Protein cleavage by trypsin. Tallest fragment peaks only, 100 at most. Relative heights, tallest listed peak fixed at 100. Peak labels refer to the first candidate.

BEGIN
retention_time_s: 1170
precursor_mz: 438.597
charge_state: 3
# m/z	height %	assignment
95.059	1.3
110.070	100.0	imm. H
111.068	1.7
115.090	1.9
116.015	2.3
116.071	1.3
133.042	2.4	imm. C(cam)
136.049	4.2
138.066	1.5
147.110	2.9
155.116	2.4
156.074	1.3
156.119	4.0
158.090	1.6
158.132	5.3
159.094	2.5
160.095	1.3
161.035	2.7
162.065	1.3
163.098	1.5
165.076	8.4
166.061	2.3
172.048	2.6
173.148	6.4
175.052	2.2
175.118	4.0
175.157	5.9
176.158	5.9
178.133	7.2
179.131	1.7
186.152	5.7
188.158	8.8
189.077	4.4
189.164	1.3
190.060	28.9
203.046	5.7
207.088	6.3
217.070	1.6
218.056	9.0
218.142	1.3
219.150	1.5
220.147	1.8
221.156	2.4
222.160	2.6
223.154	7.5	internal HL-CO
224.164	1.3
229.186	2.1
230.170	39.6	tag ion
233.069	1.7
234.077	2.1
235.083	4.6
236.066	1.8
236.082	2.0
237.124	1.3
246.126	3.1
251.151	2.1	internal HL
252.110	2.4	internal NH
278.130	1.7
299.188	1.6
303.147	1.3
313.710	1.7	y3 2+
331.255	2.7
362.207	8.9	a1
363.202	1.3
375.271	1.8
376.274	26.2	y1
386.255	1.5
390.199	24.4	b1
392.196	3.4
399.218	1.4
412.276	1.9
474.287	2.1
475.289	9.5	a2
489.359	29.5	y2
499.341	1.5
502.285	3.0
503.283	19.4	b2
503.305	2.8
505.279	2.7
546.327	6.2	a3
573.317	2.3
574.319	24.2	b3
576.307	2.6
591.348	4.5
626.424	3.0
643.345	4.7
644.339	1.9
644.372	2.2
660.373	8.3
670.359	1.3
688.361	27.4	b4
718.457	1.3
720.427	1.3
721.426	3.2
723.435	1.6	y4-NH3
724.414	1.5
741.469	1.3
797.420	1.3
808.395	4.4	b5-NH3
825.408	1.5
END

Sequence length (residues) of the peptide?
7 residues long.

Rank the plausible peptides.
1) (tmt)-C(cam)LANHLK(tmt) (confidence 0.98)

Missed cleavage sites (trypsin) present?
Count: 0.

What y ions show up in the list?
y1, y2 and y3.

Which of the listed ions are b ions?
b1, b2, b3 and b4.